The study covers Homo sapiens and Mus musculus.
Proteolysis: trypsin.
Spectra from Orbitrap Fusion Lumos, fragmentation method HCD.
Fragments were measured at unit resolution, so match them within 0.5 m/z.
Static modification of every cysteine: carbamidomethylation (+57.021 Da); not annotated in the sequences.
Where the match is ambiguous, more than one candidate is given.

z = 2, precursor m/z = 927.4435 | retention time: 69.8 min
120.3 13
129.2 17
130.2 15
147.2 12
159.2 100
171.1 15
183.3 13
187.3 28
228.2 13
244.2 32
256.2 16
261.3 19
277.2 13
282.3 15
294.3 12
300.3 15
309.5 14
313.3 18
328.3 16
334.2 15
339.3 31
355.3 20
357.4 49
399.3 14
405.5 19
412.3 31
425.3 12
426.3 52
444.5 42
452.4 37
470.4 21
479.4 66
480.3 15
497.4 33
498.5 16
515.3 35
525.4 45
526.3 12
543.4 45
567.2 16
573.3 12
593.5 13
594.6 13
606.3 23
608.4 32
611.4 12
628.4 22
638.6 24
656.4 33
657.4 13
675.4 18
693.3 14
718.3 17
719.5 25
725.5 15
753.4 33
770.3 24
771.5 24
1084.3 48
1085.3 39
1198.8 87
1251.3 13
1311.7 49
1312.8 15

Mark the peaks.
y1 = 147.2, y2 = 261.3, y4 = 479.4, y5 = 608.4, y6 = 771.5, y9 = 1084.3, y10 = 1198.8, y11 = 1311.7, b2 = 171.1, b3 = 357.4, b4 = 444.5, b5 = 543.4, b7 = 770.3, y1-18 = 129.2, b3-18 = 339.3, b4-18 = 426.3, b5-18 = 525.4, b6-18 = 638.6, a6 = 628.4, b6 or y11^2 = 656.4, b7-17 or y6-18 = 753.4, W immonium = 159.2, y4 iso1 = 480.3, b5-18 iso1 = 526.3, y9 iso1 = 1085.3, y11 iso1 = 1312.8

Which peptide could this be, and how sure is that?
LGWSVLNPDTYESMNK
P(correct): 0.99
Also possible: none in contention

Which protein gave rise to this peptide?
Rod cGMP-specific 3',5'-cyclic phosphodiesterase subunit alpha (PDE6A, P16499, Homo sapiens), residues 427 to 442 (shared; other genes: 1).

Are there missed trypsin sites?
No, none.